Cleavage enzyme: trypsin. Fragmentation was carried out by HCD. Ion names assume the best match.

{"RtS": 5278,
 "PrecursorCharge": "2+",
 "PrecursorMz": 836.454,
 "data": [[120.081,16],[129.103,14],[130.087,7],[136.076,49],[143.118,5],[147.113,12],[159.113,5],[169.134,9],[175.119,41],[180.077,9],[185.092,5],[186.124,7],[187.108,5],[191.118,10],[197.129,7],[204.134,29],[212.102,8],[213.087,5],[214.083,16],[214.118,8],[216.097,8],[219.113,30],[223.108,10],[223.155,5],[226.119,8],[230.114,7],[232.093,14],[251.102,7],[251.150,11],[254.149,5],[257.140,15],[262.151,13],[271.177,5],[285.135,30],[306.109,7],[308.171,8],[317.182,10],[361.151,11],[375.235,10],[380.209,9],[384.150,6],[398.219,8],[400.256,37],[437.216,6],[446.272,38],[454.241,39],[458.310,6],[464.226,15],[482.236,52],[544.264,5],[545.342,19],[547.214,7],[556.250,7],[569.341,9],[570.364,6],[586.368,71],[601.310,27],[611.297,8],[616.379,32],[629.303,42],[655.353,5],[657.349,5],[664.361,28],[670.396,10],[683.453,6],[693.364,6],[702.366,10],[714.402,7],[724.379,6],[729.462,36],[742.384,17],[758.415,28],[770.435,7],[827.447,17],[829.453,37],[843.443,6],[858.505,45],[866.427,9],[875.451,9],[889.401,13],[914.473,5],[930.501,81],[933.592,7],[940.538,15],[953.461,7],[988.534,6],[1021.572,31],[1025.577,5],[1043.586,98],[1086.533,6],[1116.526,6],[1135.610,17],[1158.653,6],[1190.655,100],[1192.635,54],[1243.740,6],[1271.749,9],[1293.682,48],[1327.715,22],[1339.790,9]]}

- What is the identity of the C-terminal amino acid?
  Arginine, R.

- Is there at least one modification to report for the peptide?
  No reportable modification.

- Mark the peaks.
  175.119: y1 +R | 458.310: y4 +GIL | 586.368: y5 +Q | 758.415: y7 +GD | 829.453: y8 +A | 930.501: y9 +T | 1043.586: y10 +L | 1190.655: y11 +F | 1327.715: y12 +H | 664.361: y12++ | 232.093: b3 +SSG | 482.236: b5 +LH | 629.303: b6 +F | 742.384: b7 +L | 843.443: b8 +T | 914.473: b9 +A | 1086.533: b11 +GD | 271.177: y2-NH3 | 569.341: y5-NH3 | 1025.577: y10-H2O | 655.353: y12-H2O++ | 214.083: b3-H2O | 464.226: b5-H2O | 611.297: b6-H2O | 724.379: b7-H2O | 454.241: a5 | 601.310: a6 | 827.447: precursor-H2O++ | 212.102: TAG-H2O internal | 223.155: LH-CO internal | 230.114: TAG internal | 251.150: LH internal | 257.140: HF-CO internal | 285.135: HF internal | 308.171: GLH internal | 398.219: LHF internal | 120.081: imm. F

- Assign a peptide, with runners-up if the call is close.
  SSGLHFLTAGDQGILR
Assignment confidence: high, 90%
Could also be: nothing close

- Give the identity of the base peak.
  m/z 1190.655 is labelled y11, which refers to the last 11 residues (FLTAGDQGILR), charge 1+.